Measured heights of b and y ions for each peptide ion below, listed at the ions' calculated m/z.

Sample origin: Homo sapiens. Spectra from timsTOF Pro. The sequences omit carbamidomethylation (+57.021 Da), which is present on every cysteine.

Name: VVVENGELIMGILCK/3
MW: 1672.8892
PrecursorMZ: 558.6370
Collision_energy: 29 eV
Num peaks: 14
307.143 71 y2
361.190 54 y6(2+)
420.228 55 y3
427.255 22 b4
533.312 35 y4
541.298 35 b5
590.333 100 y5
598.320 29 b6
721.374 93 y6
727.362 90 b7
834.458 55 y7
840.446 23 b8
947.542 26 y8
1133.606 24 y10

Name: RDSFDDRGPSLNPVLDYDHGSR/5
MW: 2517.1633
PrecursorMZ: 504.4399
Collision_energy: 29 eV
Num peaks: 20
272.135 41 b2
319.172 39 y3
359.167 43 b3
425.178 76 y7(2+)
446.699 74 b7(2+)
456.231 57 y4
475.210 100 b8(2+)
531.254 52 y9(2+)
567.252 60 b10(2+)
571.258 32 y5
579.781 64 y10(2+)
621.263 86 b5
623.794 81 b11(2+)
680.816 70 b12(2+)
693.344 30 y12(2+)
734.322 47 y6
736.290 16 b6
849.349 39 y7
949.412 45 b8
962.433 76 y8

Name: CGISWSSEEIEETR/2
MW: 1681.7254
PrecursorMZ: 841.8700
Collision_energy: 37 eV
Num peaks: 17
218.059 38 b2
276.167 78 y2
331.143 100 b3
405.209 72 y3
418.175 86 b4
534.252 44 y4
604.255 43 b5
647.336 45 y5
691.287 58 b6
776.378 14 y6
905.421 48 y7
992.453 34 y8
1036.404 50 b9
1079.485 70 y9
1265.564 17 y10
1352.596 15 y11
1508.621 21 b13

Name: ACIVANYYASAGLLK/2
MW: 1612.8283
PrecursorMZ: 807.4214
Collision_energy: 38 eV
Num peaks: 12
232.075 77 b2
345.159 81 b3
430.302 36 y4
444.228 87 b4
515.265 82 b5
588.372 100 y6
629.308 51 b6
659.409 56 y7
822.472 97 y8
1099.578 37 y10
1170.615 47 y11
1269.684 41 y12

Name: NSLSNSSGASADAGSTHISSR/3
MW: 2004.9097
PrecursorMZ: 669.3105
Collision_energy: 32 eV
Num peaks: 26
315.166 63 b3
349.183 60 y3
394.206 91 y7(2+)
402.198 100 b4
458.236 81 y9(2+)
462.267 76 y4
515.749 62 y10(2+)
551.268 40 y11(2+)
594.784 67 y12(2+)
599.326 75 y5
603.273 66 b6
658.813 76 y14(2+)
700.374 73 y6
702.329 49 y15(2+)
745.845 77 y16(2+)
787.406 41 y7
802.867 98 y17(2+)
829.374 42 b18(2+)
844.427 72 y8
846.383 69 y18(2+)
902.925 76 y19(2+)
915.464 47 y9
1030.491 54 y10
1101.528 40 y11
1188.560 7 y12
1259.597 45 y13

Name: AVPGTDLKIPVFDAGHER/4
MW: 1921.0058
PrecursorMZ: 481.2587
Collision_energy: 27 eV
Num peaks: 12
221.114 76 y3(2+)
416.191 100 y7(2+)
441.220 49 y3
448.266 60 b9(2+)
498.242 18 y4
514.251 93 y9(2+)
541.262 52 b6
569.279 99 y5
684.306 67 y6
831.374 75 y7
930.443 63 y8
1027.496 30 y9

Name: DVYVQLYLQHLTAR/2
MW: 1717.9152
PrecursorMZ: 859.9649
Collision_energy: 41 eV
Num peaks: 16
215.103 66 b2
246.156 41 y2
347.204 34 y3
378.166 40 b3
460.288 85 y4
477.234 18 b4
597.347 100 y5
605.293 47 b5
718.377 31 b6
725.405 30 y6
838.489 78 y7
881.440 33 b7
1001.553 44 y8
1114.637 30 y9
1242.695 39 y10
1372.726 28 b11

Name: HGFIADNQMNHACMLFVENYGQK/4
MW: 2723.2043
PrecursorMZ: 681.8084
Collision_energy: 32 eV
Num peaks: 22
332.193 44 y3
342.156 63 b3
455.240 84 b4
495.256 36 y4
526.277 54 b5
609.299 37 y5
633.278 71 b11(2+)
641.304 49 b6
668.796 42 b12(2+)
738.342 48 y6
748.812 100 b13(2+)
755.347 42 b7
814.332 67 b14(2+)
837.410 57 y7
870.874 65 b15(2+)
883.406 29 b8
921.410 31 y15(2+)
944.408 21 b16(2+)
984.479 49 y8
1097.563 23 y9
1128.489 20 b10
1265.569 17 y21(2+)

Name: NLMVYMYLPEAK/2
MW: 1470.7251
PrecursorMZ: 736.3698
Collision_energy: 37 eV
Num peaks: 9
359.175 61 b3
444.245 90 y4
458.243 53 b4
557.329 78 y5
720.393 100 y6
851.433 24 y7
1014.496 57 y8
1113.565 56 y9
1244.605 37 y10

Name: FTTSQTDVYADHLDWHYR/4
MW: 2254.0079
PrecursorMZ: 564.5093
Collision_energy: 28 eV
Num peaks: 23
238.124 51 y3(2+)
249.123 24 b2
338.182 33 y2
437.203 55 b4
445.219 58 y6(2+)
475.241 5 y3
513.749 30 y7(2+)
565.262 53 b5
571.262 28 y8(2+)
606.781 59 y9(2+)
661.320 27 y4
666.309 24 b6
688.313 100 y10(2+)
737.847 31 y11(2+)
776.347 26 y5
781.336 31 b7
795.360 21 y12(2+)
845.884 61 y13(2+)
880.405 22 b8
889.432 39 y6
909.913 30 y14(2+)
1141.517 29 y8
1212.554 5 y9

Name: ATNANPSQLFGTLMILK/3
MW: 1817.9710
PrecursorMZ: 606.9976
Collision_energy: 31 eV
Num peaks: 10
358.172 38 b4
472.215 37 b5
504.321 39 y4
617.405 43 y5
656.300 44 b7
775.475 44 y7
784.358 31 b8
922.543 44 y8
1035.627 100 y9
1163.686 17 y10

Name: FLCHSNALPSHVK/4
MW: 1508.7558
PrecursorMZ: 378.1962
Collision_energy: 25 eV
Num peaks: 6
383.240 65 y3
470.272 91 y4
567.325 54 y5
645.281 100 b5
680.409 63 y6
830.361 14 b7

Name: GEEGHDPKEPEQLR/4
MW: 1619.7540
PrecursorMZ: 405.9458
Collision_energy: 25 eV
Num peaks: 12
288.203 40 y2
321.682 46 y5(2+)
416.262 49 y3
490.209 31 b9(2+)
498.777 39 y8(2+)
545.304 100 y4
603.257 59 b11(2+)
625.221 29 b6
642.357 33 y5
653.331 51 y11(2+)
771.400 23 y6
899.495 45 y7